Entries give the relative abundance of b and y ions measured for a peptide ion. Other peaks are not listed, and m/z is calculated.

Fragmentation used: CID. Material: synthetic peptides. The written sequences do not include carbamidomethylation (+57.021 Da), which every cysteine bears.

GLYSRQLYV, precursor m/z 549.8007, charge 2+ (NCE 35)
171.113 : 1 [b2];
281.150 : 20 [y2];
289.158 : 2 [b5++];
334.176 : 1 [b3];
353.188 : 1 [b6++];
383.216 : 1 [y6++];
394.234 : 1 [y3];
409.730 : 5 [b7++];
421.208 : 1 [b4];
464.748 : 13 [y7++];
491.261 : 100 [b8++];
521.290 : 3 [y8++];
522.292 : 4 [y4];
577.309 : 3 [b5];
678.393 : 1 [y5];
705.368 : 3 [b6];
765.425 : 5 [y6];
818.452 : 35 [b7];
928.489 : 3 [y7];
981.515 : 7 [b8];
1041.573 : 1 [y8]

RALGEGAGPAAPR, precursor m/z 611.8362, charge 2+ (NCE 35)
175.119 : 3 [y1];
228.146 : 3 [b2];
272.172 : 16 [y2];
284.664 : 1 [y6++];
328.180 : 1 [b7++];
341.230 : 3 [b3];
343.209 : 8 [y3];
348.693 : 1 [y8++];
356.690 : 2 [b8++];
398.251 : 7 [b4];
405.217 : 6 [b9++];
413.214 : 1 [y9++];
414.246 : 2 [y4];
440.735 : 5 [b10++];
476.254 : 2 [b11++];
498.267 : 3 [y11++];
511.299 : 16 [y5];
524.780 : 2 [b12++];
527.294 : 63 [b5];
533.786 : 2 [y12++];
568.320 : 23 [y6];
584.315 : 12 [b6];
639.357 : 9 [y7];
655.352 : 11 [b7];
696.379 : 100 [y8];
712.374 : 29 [b8];
809.426 : 3 [b9];
825.421 : 14 [y9];
880.464 : 30 [b10];
882.443 : 24 [y10];
951.501 : 92 [b11];
995.527 : 31 [y11];
1048.553 : 16 [b12];
1066.564 : 52 [y12]

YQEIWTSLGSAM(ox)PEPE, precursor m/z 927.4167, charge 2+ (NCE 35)
292.129 : 2 [b2];
374.156 : 5 [y3];
421.172 : 7 [b3];
471.209 : 28 [y4];
534.256 : 13 [b4];
618.244 : 55 [y5];
689.281 : 6 [y6];
720.335 : 18 [b5];
776.313 : 13 [y7];
821.383 : 24 [b6];
833.335 : 100 [y8];
908.415 : 18 [b7];
946.419 : 25 [y9];
1021.499 : 64 [b8];
1033.451 : 40 [y10];
1078.520 : 11 [b9];
1134.498 : 39 [y11];
1165.552 : 9 [b10];
1236.589 : 54 [b11];
1320.578 : 35 [y12];
1383.625 : 41 [b12];
1433.662 : 4 [y13];
1480.678 : 2 [b13];
1562.704 : 1 [y14];
1609.720 : 31 [b14]

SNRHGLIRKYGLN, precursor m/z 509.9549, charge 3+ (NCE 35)
202.082 : 1 [b2];
246.145 : 1 [y2];
248.125 : 4 [b4++];
276.635 : 5 [b5++];
297.666 : 1 [y5++];
303.166 : 1 [y3];
333.178 : 13 [b6++];
358.183 : 5 [b3];
375.716 : 15 [y6++];
389.720 : 7 [b7++];
432.259 : 2 [y7++];
466.230 : 52 [y4];
467.770 : 10 [b8++];
495.242 : 81 [b4];
517.311 : 2 [y9++];
531.818 : 11 [b9++];
552.264 : 3 [b5];
585.841 : 9 [y10++];
594.325 : 2 [y5];
613.349 : 8 [b10++];
641.860 : 12 [b11++];
663.891 : 2 [y11++];
665.348 : 7 [b6];
698.402 : 100 [b12++];
720.913 : 1 [y12++];
750.426 : 2 [y6];
778.432 : 6 [b7];
863.510 : 1 [y7];
934.533 : 1 [b8];
976.594 : 1 [y8];
1033.615 : 1 [y9]

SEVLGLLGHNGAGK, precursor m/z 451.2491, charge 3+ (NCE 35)
138.089 : 1 [y3++];
147.113 : 1 [y1];
204.134 : 1 [y2];
217.082 : 17 [b2];
275.171 : 1 [y3];
292.151 : 1 [y6++];
316.150 : 11 [b3];
320.662 : 2 [y7++];
332.193 : 1 [y4];
377.204 : 3 [y8++];
429.234 : 5 [b4];
446.236 : 1 [y5];
462.257 : 20 [y10++];
486.256 : 1 [b5];
510.777 : 1 [b10++];
518.799 : 32 [y11++];
568.333 : 100 [y12++];
574.807 : 1 [b12++];
583.295 : 1 [y6];
599.340 : 1 [b6];
603.317 : 1 [b13++];
632.854 : 2 [y13++];
640.316 : 1 [y7];
712.424 : 1 [b7];
753.400 : 1 [y8];
769.445 : 1 [b8];
866.484 : 1 [y9];
906.504 : 1 [b9];
923.506 : 1 [y10]

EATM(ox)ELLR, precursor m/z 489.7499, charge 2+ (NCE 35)
175.119 : 86 [y1];
201.087 : 8 [b2];
288.203 : 100 [y2];
302.135 : 1 [b3];
339.186 : 14 [y5++];
389.710 : 89 [y6++];
401.287 : 42 [y3];
425.229 : 4 [y7++];
449.170 : 81 [b4];
530.330 : 57 [y4];
578.213 : 2 [b5];
677.365 : 17 [y5];
691.297 : 5 [b6];
778.413 : 32 [y6];
804.381 : 12 [b7];
849.450 : 1 [y7]

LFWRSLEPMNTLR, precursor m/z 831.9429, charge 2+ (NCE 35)
261.160 : 1 [b2];
288.203 : 2 [y2];
366.197 : 2 [y6++];
389.251 : 3 [y3];
402.232 : 1 [b6++];
430.718 : 1 [y7++];
447.239 : 4 [b3];
487.260 : 4 [y8++];
503.294 : 3 [y4];
515.279 : 4 [b8++];
580.800 : 3 [b9++];
603.340 : 18 [b4];
634.334 : 9 [y5];
688.345 : 6 [b11++];
690.372 : 10 [b5];
701.867 : 13 [y11++];
731.387 : 100 [y6];
775.401 : 17 [y12++];
803.456 : 34 [b6];
860.429 : 12 [y7];
932.499 : 78 [b7];
973.514 : 11 [y8];
1029.552 : 1 [b8];
1060.546 : 34 [y9];
1160.592 : 6 [b9];
1216.647 : 1 [y10];
1274.635 : 6 [b10];
1375.683 : 5 [b11];
1402.726 : 1 [y11];
1488.767 : 13 [b12];
1549.794 : 1 [y12]

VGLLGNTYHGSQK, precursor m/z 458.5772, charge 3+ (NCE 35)
138.089 : 1 [y2++];
147.113 : 1 [y1];
157.097 : 4 [b2];
181.605 : 1 [y3++];
210.116 : 1 [y4++];
270.181 : 29 [b3];
275.171 : 1 [y2];
278.646 : 1 [y5++];
360.177 : 1 [y6++];
362.203 : 1 [y3];
383.265 : 12 [b4];
410.701 : 2 [y7++];
419.225 : 1 [y4];
440.287 : 33 [b5];
467.723 : 4 [y8++];
478.253 : 4 [b9++];
496.233 : 100 [y9++];
506.764 : 1 [b10++];
550.280 : 1 [b11++];
552.775 : 73 [y10++];
556.284 : 2 [y5];
609.317 : 47 [y11++];
614.309 : 1 [b12++];
637.828 : 77 [y12++];
655.377 : 1 [b7];
719.347 : 1 [y6];
818.441 : 16 [b8];
820.395 : 3 [y7];
955.500 : 1 [b9];
991.459 : 1 [y9];
1104.543 : 1 [y10]

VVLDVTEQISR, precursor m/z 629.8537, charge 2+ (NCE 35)
199.144 : 13 [b2];
262.151 : 22 [y2];
312.228 : 11 [b3];
367.196 : 3 [y6++];
375.235 : 15 [y3];
427.255 : 25 [b4];
474.243 : 2 [y8++];
503.294 : 21 [y4];
526.324 : 36 [b5];
530.785 : 56 [y9++];
580.320 : 20 [y10++];
627.371 : 1 [b6];
632.336 : 1 [y5];
733.384 : 100 [y6];
756.414 : 13 [b7];
832.452 : 36 [y7];
884.472 : 15 [b8];
947.479 : 51 [y8];
997.556 : 29 [b9];
1060.563 : 71 [y9];
1084.589 : 13 [b10];
1159.632 : 2 [y10]

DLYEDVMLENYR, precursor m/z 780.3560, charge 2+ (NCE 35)
229.118 : 1 [b2];
338.182 : 13 [y2];
392.182 : 8 [b3];
413.200 : 1 [y6++];
452.225 : 46 [y3];
520.247 : 1 [y8++];
521.224 : 10 [b4];
581.268 : 89 [y4];
584.769 : 1 [y9++];
636.251 : 13 [b5];
666.300 : 29 [y10++];
694.352 : 71 [y5];
722.842 : 2 [y11++];
735.320 : 58 [b6];
825.392 : 100 [y6];
866.360 : 43 [b7];
924.461 : 24 [y7];
979.444 : 57 [b8];
1039.488 : 34 [y8];
1108.487 : 33 [b9];
1168.530 : 28 [y9];
1222.530 : 10 [b10];
1331.594 : 7 [y10];
1385.593 : 7 [b11]

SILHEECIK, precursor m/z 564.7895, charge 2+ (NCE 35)
201.123 : 9 [b2];
226.137 : 1 [b4++];
260.197 : 2 [y2];
275.139 : 4 [y4++];
314.207 : 3 [b3];
408.189 : 59 [y6++];
420.228 : 6 [y3];
435.195 : 1 [b7++];
451.266 : 14 [b4];
464.731 : 100 [y7++];
521.273 : 5 [y8++];
549.270 : 16 [y4];
580.309 : 6 [b5];
678.313 : 45 [y5];
709.352 : 7 [b6];
815.372 : 47 [y6];
869.382 : 5 [b7];
928.456 : 27 [y7];
982.466 : 15 [b8];
1041.540 : 1 [y8]

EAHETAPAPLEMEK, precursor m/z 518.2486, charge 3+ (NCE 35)
147.113 : 1 [y1];
201.087 : 1 [b2];
204.102 : 1 [y3++];
234.098 : 1 [b4++];
276.155 : 1 [y2];
284.622 : 1 [b5++];
320.140 : 5 [b6++];
325.165 : 1 [y5++];
338.146 : 1 [b3];
368.667 : 21 [b7++];
373.691 : 100 [y6++];
404.185 : 39 [b8++];
407.196 : 2 [y3];
409.210 : 1 [y7++];
452.712 : 7 [b9++];
457.736 : 52 [y8++];
467.188 : 1 [b4];
493.255 : 2 [y9++];
509.254 : 30 [b10++];
536.238 : 5 [y4];
568.236 : 2 [b5];
608.300 : 1 [y11++];
639.273 : 31 [b6];
639.295 : 31 [b12++];
649.323 : 5 [y5];
703.816 : 2 [b13++];
712.348 : 2 [y13++];
736.326 : 1 [b7];
746.375 : 57 [y6];
807.363 : 35 [b8];
817.412 : 4 [y7];
904.416 : 1 [b9];
914.465 : 5 [y8];
1146.543 : 1 [b11]